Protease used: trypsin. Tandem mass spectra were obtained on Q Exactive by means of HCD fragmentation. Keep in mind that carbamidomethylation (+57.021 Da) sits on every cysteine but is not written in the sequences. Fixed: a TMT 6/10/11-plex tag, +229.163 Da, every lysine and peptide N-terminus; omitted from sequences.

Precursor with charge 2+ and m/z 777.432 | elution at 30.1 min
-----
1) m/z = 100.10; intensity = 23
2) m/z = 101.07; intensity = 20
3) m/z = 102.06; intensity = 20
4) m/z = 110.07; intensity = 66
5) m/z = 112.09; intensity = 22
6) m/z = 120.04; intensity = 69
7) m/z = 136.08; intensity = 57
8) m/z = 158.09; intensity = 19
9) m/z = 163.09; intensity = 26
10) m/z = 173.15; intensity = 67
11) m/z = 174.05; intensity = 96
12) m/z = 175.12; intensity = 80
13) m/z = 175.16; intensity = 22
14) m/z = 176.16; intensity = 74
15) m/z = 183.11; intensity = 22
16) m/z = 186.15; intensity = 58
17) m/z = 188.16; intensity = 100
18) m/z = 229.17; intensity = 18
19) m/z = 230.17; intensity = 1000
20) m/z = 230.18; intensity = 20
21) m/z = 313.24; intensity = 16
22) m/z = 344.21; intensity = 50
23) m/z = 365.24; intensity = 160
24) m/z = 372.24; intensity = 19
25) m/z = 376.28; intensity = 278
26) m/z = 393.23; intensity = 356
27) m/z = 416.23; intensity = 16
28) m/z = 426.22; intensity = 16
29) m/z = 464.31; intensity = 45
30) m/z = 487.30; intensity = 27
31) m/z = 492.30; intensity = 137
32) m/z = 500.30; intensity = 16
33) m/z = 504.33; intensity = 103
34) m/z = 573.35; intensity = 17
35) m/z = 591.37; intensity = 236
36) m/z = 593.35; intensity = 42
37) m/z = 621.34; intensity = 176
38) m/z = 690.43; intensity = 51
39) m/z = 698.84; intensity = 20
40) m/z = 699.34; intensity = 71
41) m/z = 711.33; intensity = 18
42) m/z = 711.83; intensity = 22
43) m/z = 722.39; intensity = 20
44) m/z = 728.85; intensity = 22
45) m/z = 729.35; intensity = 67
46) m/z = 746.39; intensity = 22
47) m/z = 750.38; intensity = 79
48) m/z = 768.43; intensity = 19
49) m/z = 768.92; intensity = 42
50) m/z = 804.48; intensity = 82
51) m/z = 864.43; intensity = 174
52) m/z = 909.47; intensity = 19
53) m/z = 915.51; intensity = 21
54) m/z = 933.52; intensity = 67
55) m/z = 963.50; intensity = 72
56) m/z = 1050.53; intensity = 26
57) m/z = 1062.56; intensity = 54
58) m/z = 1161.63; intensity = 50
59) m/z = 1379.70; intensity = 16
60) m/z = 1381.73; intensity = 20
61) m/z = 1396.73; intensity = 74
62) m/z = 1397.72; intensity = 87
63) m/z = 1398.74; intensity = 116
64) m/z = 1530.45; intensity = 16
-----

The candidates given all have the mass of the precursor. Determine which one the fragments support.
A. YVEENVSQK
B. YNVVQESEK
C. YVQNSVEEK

A: YVEENVSQK. The matched b and y ions number 15 for A, 3 for B and 5 for C.

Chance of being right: 0.99
Ion assignments: 230.17 -> cleaved tag, 393.23 -> b_1, 376.28 -> y_1, 591.37 -> y_3, 621.34 -> b_3, 864.43 -> b_5, 365.24 -> a_1, 492.30 -> b_2, 504.33 -> y_2, 804.48 -> y_5, 750.38 -> b_4, 963.50 -> b_6, 933.52 -> y_6, 136.08 -> immonium Y, 1062.56 -> y_7, 690.43 -> y_4, 1161.63 -> y_8, 464.31 -> a_2, 593.35 -> a_3, 768.92 -> p-NH3(2+), 1050.53 -> b_7, 915.51 -> y_6-H2O, 102.06 -> immonium E, 722.39 -> a_4, 101.07 -> immonium Q, 768.43 -> p-H2O(2+), 573.35 -> y_3-H2O